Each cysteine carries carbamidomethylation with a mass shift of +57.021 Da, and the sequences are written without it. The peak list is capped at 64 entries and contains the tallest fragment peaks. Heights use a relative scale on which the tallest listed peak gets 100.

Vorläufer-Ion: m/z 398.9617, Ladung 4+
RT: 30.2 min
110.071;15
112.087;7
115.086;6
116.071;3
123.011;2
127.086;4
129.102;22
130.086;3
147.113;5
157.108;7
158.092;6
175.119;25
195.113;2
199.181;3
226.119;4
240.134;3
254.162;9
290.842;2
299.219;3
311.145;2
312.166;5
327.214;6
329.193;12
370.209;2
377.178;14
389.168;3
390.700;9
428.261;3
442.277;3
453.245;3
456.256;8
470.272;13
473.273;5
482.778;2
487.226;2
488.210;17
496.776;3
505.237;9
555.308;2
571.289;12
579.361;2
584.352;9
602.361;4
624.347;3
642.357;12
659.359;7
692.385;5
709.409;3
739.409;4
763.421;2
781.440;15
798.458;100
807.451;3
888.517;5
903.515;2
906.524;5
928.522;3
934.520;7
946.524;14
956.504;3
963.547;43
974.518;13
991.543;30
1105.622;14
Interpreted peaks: y1 +R 175.119; y3 +SD 377.178; y4 +Q 505.237; y10^2+ 571.289; b2 +RP 254.162; b6 709.409; b8 +PQ 934.520; b9 +G 991.543; y1-H2O 157.108; y1-NH3 158.092; y4-H2O 487.226; y4-NH3 488.210; b6-NH3 692.385; b9-NH3 974.518; a8 906.524; a9 963.547; int(PTTR) 456.256; immonium R-NH3 112.087
Candidate: RPPTTRPQGPQSDR (high, 99%)
Mods: none
Chemical formula: C65H109N25O22
Bonds covered: 8 of 13
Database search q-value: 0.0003
Order not fixed by the main ion series: R1-P2, P3-T4, T5-R6, P7-Q8, S12-D13

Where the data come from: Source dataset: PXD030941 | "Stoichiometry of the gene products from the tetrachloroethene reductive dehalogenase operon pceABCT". Proteolysis was carried out with trypsin. Which instrument? Orbitrap Exploris 480.